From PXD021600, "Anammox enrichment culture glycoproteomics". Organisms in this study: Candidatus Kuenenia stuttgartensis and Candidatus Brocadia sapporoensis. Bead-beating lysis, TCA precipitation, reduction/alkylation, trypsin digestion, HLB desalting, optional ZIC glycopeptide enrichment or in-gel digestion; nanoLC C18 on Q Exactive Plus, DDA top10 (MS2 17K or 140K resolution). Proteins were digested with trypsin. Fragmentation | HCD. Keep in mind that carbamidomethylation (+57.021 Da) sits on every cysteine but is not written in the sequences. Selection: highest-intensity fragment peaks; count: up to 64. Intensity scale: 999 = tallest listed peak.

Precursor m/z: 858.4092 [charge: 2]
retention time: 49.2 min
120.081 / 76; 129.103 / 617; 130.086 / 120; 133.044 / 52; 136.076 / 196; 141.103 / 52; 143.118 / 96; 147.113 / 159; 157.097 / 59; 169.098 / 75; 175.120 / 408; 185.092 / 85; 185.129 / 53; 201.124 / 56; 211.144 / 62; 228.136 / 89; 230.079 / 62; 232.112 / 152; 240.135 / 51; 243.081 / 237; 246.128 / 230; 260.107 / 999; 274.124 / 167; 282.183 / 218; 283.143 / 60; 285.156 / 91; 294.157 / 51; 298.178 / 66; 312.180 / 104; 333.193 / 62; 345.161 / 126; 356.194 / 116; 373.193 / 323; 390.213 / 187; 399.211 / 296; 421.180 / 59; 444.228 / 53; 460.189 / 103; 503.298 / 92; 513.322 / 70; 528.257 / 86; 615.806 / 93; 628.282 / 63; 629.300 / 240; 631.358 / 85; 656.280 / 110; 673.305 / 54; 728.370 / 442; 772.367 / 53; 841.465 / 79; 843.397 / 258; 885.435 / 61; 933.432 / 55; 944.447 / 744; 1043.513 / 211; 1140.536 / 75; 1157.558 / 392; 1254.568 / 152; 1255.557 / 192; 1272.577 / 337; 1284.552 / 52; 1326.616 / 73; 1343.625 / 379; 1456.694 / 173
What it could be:
#1 VCLADNVTDVTESHR: very high, 99%
Modifications: only the fixed ones | Elemental formula: C69H114N22O27S | Theoretical neutral mass: 1714.7944 Da | Error: +5.5 ppm | Backbone bonds with an ion: 13 of 14 | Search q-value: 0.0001 | Protein match: Chaperone protein HtpG (HtpG, Q1PZN3) | Location: 512-526 | Species: Kuenenia stuttgartiensis | Neutral mass: 1714.804 Da | Order not shown by the fragments: V1-C2
Fragment ions: 260.107 b(2), 944.447 y(8), 728.370 y(6), 175.120 y(1), 1157.558 y(10), 1343.625 y(12), 1272.577 y(11), 373.193 b(3), 399.211 y(3), 843.397 y(7), 629.300 y(5), 246.128 int. CL-CO, 1043.513 y(9), 1255.557 y(11)-NH3, 1456.694 y(13), 274.124 int. CL, 232.112 a(2), 1254.568 y(11)-H2O, 345.161 int. CLA, 656.280 b(6)-NH3, 312.180 y(2), 460.189 int. CLAD, 528.257 y(4), 1140.536 y(10)-NH3, 628.282 y(11)-NH3++, 230.079 int. DN, 201.124 int. VT, 673.305 b(6), 772.367 b(7), 185.129 int. LA, 444.228 b(4), 133.044 C(cam) immonium